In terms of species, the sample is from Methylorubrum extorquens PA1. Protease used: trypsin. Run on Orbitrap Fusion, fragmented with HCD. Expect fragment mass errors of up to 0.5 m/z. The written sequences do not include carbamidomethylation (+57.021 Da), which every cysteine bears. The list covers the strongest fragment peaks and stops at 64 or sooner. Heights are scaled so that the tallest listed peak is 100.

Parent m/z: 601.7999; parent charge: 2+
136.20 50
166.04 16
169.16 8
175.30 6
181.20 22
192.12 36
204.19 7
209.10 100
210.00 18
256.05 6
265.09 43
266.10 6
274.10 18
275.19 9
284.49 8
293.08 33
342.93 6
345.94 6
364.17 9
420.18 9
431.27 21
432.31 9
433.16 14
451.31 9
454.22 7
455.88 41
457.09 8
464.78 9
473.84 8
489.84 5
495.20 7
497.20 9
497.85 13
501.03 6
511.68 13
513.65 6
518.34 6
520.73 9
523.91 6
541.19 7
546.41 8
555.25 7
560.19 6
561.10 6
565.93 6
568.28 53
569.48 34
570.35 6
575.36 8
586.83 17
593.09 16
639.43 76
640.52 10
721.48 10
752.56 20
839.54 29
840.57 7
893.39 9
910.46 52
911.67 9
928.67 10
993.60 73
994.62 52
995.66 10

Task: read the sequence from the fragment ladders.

Precursor: m/z 601.7999; charge: 2+; neutral mass: 1201.585 Da.

y ions, from the C-terminus, starting at water plus a proton (19.018):
y1 175.30: +156.28 = R
y3 431.27: +255.97 = possibly K/Q + K/Q
y4 568.28: +137.01 = H
y5 639.43: +71.15 = A
y6 752.56: +113.13 = L/I
y7 839.54: +86.98 = S
y8 910.46: +70.92 = A
Last y ion to whole peptide (MH+): 292.13 = possibly E + Y (order not shown)

Here is the b series, read from the N-terminus and starting from a proton (1.007):
b2 293.08: +292.07 = possibly E + Y (order not shown)
b3 364.17: +71.09 = A
b4 451.31: +87.14 = S

What the steps support is (292.07 Da)ASLAH(255.97 Da)R; they leave the rest open. Mass does not tell L from I, so L stands for either.

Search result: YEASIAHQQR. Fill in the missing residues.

292.07: YE, 292.106 by calculation
255.97: QQ, 256.117 by calculation
Whole peptide: calculated 1201.584 Da, measured 1201.585.

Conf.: 99%
Fragment annotation:
y5	639.43
y4	568.28
y8	910.46
a2	265.09
y8²⁺	455.88
b2	293.08
y7	839.54
y3	431.27
y6	752.56
precursor-H2O²⁺	593.09
b4-H2O	433.16
y5 M+1	640.52
b3	364.17
y7²⁺	420.18
b4	451.31
y8-NH3	893.39
b5-H2O	546.41
y7 M+1	840.57
y1	175.30